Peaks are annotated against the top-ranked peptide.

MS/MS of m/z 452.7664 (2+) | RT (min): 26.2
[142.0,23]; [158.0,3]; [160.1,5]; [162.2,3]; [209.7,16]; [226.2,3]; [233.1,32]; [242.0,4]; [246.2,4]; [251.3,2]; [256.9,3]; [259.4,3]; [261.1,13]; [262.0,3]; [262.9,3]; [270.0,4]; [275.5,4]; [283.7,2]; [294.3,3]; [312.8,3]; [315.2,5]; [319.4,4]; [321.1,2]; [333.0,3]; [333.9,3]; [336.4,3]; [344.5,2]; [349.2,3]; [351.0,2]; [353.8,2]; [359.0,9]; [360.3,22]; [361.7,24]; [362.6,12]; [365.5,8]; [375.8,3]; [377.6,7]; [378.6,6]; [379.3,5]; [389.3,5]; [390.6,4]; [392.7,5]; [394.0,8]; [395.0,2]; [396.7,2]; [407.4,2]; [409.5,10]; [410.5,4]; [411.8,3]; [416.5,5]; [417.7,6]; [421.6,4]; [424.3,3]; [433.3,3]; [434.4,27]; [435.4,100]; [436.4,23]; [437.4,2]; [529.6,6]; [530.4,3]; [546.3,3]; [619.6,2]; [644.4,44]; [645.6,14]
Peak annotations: {"233.1": "a2", "246.2": "y2", "261.1": "b2", "359.0": "y3", "433.3": "b4", "546.3": "b5", "644.4": "y6", "645.6": "y6 13C"}
Match: IFDGLLAR
Chance of being right: 95%
Modifications: none
Theoretical neutral mass: 903.5178 Da
Error: +0.5 ppm
Explained intensity: 22%
Bond coverage: 4 of 7
From protein: Protein XP55 (xp55, P06109)
Observed mass: 903.518 Da
Residues the ladder does not order: I1-F2, D3-G4, A7-R8

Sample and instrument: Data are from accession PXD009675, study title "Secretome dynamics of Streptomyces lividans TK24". Material from Streptomyces lividans TK24 was analysed. Culture supernatant filtered, proteins precipitated with TCA/acetone; in-solution digestion (MM, MMCAS) or in-gel digestion (NB, Ph); peptides analysed on Orbitrap Q Exactive / LTQ Orbitrap Velos. Recorded for this sample: strain: TK24; material: culture supernatant (secretome); medium: minimal medium; time: late-log exponential phase; method: in-solution digestion. Digestion was done with trypsin. Fragmentation was carried out by CID. Fragment tolerance: 0.5 m/z.